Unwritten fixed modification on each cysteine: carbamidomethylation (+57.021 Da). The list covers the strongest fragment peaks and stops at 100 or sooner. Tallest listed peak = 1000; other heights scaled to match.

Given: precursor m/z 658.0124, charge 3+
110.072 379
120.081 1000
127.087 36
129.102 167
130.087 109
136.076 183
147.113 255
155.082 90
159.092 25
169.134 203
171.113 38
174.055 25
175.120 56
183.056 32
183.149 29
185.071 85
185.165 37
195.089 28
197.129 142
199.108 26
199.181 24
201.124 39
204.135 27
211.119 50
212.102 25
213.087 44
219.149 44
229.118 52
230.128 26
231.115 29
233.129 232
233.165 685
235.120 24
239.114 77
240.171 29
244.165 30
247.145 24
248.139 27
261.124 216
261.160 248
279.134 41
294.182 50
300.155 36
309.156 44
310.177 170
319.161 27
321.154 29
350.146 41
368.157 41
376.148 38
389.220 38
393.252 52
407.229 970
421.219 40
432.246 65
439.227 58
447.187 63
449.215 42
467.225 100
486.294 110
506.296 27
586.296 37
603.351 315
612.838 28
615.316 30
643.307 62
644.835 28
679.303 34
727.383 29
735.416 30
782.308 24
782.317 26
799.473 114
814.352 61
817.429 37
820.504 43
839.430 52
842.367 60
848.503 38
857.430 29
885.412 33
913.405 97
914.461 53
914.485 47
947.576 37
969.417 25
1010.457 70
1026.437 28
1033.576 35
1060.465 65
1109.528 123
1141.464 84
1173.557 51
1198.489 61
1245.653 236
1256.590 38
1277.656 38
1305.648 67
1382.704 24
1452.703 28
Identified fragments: 147.113 = y(1); 310.177 = y(2); 407.229 = y(3); 506.296 = y(4); 603.351 = y(5); 799.473 = y(7); 1033.576 = y(9); 1245.653 = y(11); 1382.704 = y(12); 261.160 = b(2); 727.383 = b(6); 1173.557 = b(10); 129.102 = y(1)-18; 130.087 = y(1)-17; 389.220 = y(3)-18; 233.165 = a(2); 169.134 = PV-28 internal; 197.129 = PV internal; 201.124 = VE-28 internal; 211.119 = TH-28 internal; 213.087 = PD internal; 219.149 = FV-28 internal; 229.118 = VE internal; 233.129 = PY-28 internal; 235.120 = HP internal; 239.114 = TH internal; 247.145 = FV internal; 261.124 = PY internal; 294.182 = PVP internal; 350.146 = HPD internal; 368.157 = ETH internal; 376.148 = PDY internal; 393.252 = PVPV internal; 447.187 = PDYA internal; 467.225 = VETH internal; 643.307 = PDYAPV internal; 110.072 = imm H; 120.081 = imm F; 136.076 = imm Y
Possible sequences:
#1 LFVETHPDYAPVPVPYK | 99%
Monoisotopic mass: 1971.0142 Da; Matched intensity: 71%; Bonds covered: 10 of 16; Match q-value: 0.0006; Protein's organism: Spodoptera frugiperda

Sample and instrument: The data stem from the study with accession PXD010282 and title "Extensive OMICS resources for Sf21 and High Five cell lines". Species listed for the study: Spodoptera frugiperda and Trichoplusia ni. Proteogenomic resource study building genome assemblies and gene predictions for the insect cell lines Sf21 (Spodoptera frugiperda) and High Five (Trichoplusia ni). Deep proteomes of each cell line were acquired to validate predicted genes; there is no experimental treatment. Conditions of this sample: strain: Sf21; material: cells; extract: tryptic peptides, high pH reversed-phase prefractionated; method: MaxQuant Andromeda peak list, HCD FTMS. Protein cleavage by trypsin. These are deconvoluted peaks, so an ion of higher charge, the precursor included, can appear at its 1+ m/z.